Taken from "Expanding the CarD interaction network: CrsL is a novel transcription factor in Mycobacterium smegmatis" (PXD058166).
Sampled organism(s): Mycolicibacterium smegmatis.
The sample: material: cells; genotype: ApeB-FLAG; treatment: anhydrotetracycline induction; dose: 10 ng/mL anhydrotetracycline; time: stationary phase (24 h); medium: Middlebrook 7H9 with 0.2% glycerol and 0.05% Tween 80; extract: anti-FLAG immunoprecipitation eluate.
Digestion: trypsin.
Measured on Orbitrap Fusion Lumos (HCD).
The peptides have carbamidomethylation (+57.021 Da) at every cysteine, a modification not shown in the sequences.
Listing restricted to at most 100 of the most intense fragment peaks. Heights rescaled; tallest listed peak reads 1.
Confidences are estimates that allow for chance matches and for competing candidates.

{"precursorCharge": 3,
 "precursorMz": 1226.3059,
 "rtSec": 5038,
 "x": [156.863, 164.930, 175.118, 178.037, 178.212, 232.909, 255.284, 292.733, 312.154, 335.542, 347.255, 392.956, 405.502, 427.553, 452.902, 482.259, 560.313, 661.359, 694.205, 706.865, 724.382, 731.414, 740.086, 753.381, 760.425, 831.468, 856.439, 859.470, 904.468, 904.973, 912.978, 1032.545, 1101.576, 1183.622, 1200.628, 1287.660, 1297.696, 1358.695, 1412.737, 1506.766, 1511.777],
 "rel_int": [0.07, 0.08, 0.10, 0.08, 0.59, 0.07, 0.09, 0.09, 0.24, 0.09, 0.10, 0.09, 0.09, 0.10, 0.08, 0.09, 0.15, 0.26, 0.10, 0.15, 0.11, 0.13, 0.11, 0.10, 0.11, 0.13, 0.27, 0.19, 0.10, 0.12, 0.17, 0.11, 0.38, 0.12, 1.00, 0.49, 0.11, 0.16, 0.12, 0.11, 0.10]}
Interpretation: RLNSLFQGGQPVDVAELIAYFASPASNAVTGNTIR
How sure: near certain, 99%
Modifications: none; Chemical formula: C163H258N46O51; Calculated monoisotopic mass: 3675.9009 Da; Precursor error: -1.4 ppm; Intensity explained: 69%; Bond coverage: 18 of 34; Species: Mycolicibacterium smegmatis; Order not fixed by the main ion series: R1-F6, G8-Q10, P11-V12, A15-E16, I18-Y20, P24-A25, S26-N27, G31-I34
Assigned peaks: 175.118 [y1], 312.154 [internal PVD], 482.259 [internal PVDVA], 560.313 [y5], 661.359 [y6], 706.865 [b13^2], 731.414 [b6], 753.381 [y15^2], 760.425 [y7], 831.468 [y8], 856.439 [b16^2], 859.470 [b7], 904.468 [b17-NH3^2], 904.973 [b17-NH3^2 isotope], 912.978 [b17^2], 1032.545 [y10], 1101.576 [b10], 1200.628 [y12], 1287.660 [y13], 1297.696 [b12], 1358.695 [y14], 1412.737 [b13], 1511.777 [b14]